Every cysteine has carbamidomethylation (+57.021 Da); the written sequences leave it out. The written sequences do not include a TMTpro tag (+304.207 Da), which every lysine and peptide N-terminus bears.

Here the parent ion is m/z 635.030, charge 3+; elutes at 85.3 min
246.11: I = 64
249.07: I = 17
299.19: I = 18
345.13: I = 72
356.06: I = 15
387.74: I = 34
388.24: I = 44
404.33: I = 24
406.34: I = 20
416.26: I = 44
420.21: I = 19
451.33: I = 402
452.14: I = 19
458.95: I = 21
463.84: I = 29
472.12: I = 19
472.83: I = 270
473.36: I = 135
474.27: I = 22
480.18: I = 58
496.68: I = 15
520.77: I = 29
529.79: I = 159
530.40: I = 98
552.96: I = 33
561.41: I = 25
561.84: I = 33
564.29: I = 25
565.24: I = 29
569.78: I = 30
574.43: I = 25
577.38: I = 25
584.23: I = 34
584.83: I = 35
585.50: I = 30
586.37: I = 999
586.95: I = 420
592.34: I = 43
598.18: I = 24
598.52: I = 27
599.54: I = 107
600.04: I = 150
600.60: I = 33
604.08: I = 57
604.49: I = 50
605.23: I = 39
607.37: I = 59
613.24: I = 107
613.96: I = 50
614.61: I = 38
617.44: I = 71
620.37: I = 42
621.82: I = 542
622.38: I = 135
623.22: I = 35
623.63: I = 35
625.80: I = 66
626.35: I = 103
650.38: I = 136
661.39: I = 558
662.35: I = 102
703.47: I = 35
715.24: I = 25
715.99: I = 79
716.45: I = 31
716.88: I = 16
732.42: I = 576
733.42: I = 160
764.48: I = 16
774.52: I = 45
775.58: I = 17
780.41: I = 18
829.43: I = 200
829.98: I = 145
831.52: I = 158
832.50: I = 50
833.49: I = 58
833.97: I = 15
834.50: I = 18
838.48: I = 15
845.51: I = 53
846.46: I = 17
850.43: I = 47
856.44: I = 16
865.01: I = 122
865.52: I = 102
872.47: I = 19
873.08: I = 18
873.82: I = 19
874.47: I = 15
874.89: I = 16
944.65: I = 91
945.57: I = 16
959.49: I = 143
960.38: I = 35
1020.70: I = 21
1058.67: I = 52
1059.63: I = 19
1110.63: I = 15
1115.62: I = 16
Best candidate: VLGEAGINIAGMQVAR (99%)
PTMs: only the fixed ones
Formula: C76[13C]7H144N22[15N]2O24S
Theoretical neutral mass: 1902.0682 Da
Explained intensity: 58%
Cleavages seen: 13 of 15
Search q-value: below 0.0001
Source protein: D-3-phosphoglycerate dehydrogenase (KY5_5674, A0A291QGG2)
Species: Streptomyces formicae
Stretches of unproven order: L2-G3, Q13-V14
Ions assigned: 246.11 is y2; 404.33 is b1; 472.83 is b7++; 473.36 is y4; 474.27 is y4 isotope; 529.79 is b8++; 574.43 is b3; 586.37 is b9++ or y5-H2O; 604.49 is y5; 621.82 is b10++; 650.38 is b11++; 661.39 is y6; 662.35 is y6 isotope; 703.47 is b4; 715.99 is b12++; 732.42 is y7; 733.42 is y7 isotope; 774.52 is b5; 775.58 is b5 isotope; 829.43 is b14++; 831.52 is b6; 832.50 is b6 isotope; 845.51 is y8; 846.46 is y8 isotope; 865.01 is b15++; 944.65 is b7; 945.57 is b7 isotope; 959.49 is y9; 960.38 is y9 isotope; 1058.67 is b8; 1059.63 is b8 isotope

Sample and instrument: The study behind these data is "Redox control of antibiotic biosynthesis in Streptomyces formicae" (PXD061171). The sample was obtained from Streptomyces formicae. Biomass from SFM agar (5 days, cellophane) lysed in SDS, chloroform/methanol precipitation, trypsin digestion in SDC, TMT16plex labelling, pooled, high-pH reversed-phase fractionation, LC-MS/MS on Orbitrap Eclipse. The sample: material: whole-cell biomass; medium: SFM agar; time: 5 days growth. The enzyme used for digestion was trypsin. MS instrument: Orbitrap Eclipse | fragmentation: CID. Low-resolution MS/MS; allow 0.5 m/z on fragment masses.